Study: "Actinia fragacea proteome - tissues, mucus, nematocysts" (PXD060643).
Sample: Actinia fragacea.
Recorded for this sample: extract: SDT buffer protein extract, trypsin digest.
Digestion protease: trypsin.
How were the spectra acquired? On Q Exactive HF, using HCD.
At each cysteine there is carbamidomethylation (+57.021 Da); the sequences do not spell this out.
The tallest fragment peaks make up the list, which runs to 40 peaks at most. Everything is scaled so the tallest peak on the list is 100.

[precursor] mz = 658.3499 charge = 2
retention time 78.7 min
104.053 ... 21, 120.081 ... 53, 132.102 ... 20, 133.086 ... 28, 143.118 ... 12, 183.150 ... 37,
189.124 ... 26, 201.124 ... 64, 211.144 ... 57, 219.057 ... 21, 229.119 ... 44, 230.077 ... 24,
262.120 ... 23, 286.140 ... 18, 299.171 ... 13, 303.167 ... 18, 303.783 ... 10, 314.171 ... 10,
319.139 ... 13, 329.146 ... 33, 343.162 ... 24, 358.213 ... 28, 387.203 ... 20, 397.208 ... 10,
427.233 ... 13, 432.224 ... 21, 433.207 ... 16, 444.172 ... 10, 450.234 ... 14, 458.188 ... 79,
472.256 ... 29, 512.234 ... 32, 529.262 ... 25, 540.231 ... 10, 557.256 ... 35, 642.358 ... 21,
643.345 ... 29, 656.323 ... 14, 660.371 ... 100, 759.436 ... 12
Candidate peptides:
1. DLNDVVPLFNGL (99%)
Modified residues: none | Elemental formula: C60H94N14O19 | Calculated mass: 1314.6820 Da | Error: +2.5 ppm | Backbone bonds with an ion: 9 of 11 | Source protein: Uncharacterized protein LOC116307658 (LOC116307658, A0A6P8J2H8) | Protein positions: 421-432 | Neutral mass: 1314.685 Da
Identified fragments: 120.081 Imm-F | 132.102 y1 | 183.150 int(PL-CO) | 189.124 y2 | 201.124 a2 | 211.144 int(PL) | 229.119 b2 | 230.077 int(ND) | 262.120 int(FN) | 286.140 y3-NH3 | 303.167 y3 | 314.171 int(DVV) | 319.139 int(FNG) | 329.146 int(NDV) | 343.162 b3 | 358.213 int(PLF) | 432.224 y4-H2O | 433.207 y4-NH3 | 450.234 y4 | 458.188 b4 | 472.256 int(PLFN) | 529.262 a5 | 540.231 b5-NH3 | 557.256 b5 | 643.345 y6-NH3 | 656.323 b6 | 660.371 y6 | 759.436 y7